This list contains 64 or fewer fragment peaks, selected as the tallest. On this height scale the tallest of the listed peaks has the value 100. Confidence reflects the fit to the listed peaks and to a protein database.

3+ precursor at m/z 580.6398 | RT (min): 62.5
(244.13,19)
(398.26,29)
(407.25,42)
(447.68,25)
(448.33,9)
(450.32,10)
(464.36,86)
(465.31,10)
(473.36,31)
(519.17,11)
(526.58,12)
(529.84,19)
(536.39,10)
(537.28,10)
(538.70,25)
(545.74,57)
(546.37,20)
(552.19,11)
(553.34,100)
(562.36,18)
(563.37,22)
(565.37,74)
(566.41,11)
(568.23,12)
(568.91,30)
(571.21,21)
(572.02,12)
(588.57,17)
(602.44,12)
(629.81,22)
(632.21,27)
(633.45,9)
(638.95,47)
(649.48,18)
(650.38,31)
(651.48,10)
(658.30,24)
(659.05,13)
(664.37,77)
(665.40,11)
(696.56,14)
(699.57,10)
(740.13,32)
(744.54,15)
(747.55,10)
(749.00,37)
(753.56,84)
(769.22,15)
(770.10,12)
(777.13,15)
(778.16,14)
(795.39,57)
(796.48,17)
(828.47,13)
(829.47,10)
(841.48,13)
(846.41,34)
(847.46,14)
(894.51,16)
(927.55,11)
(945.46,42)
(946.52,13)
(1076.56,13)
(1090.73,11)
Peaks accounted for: 244.13 y2, 398.26 y7^2, 407.25 y3, 447.68 y8^2, 450.32 b4, 464.36 y4 or b9-H2O^2, 473.36 b9^2, 529.84 b10-H2O^2, 538.70 b10^2, 545.74 y10^2, 565.37 y5, 566.41 y5 isotope, 588.57 b11^2, 602.44 y11^2, 629.81 b12-H2O^2, 638.95 b12^2, 650.38 b6, 651.48 b6 isotope, 664.37 y6, 665.40 y6 isotope, 696.56 y13^2, 740.13 b14-H2O^2, 749.00 b14^2, 753.56 y14^2, 795.39 y7, 796.48 y7 isotope, 828.47 b8-H2O, 846.41 b8, 847.46 b8 isotope, 894.51 y8, 945.46 b9, 946.52 b9 isotope, 1076.56 b10, 1090.73 y10
Candidates: {"SFNTSLPVVMVTGYPK": 0.99}
Chemical formula: C80H126N18O23S
Theoretical neutral mass: 1738.8964 Da
Precursor mass error: +0.7 ppm
Cleavages seen: 12 of 15
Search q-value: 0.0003
Neutral mass: 1738.898 Da
Stretches of unproven order: S1-F2, P7-V8, P15-K16

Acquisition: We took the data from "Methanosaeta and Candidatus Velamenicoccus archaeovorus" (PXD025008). Recorded for this sample: run type: fraction series; organism: Methanosaeta and Candidatus Velamenicoccus archaeovorus (enrichment culture); material: cells; medium: methanogenic medium with limonene as carbon source; fraction: gel slice 10. The digest was prepared with trypsin. Spectra were acquired by CID fragmentation; the instrument was LTQ Orbitrap Velos. Low-resolution MS/MS; allow 0.5 m/z on fragment masses.